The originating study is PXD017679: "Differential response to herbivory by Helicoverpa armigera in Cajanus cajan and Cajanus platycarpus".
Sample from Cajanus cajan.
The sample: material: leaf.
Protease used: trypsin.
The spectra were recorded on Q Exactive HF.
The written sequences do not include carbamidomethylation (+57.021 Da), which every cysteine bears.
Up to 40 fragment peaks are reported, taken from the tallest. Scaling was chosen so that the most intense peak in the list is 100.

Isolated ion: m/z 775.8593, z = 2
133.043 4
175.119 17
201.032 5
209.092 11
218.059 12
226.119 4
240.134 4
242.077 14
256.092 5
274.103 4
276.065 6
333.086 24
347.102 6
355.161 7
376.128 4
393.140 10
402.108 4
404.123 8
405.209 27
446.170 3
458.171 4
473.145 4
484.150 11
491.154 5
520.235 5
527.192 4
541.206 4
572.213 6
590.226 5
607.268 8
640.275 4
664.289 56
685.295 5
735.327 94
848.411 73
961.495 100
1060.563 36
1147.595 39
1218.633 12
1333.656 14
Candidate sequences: no reliable match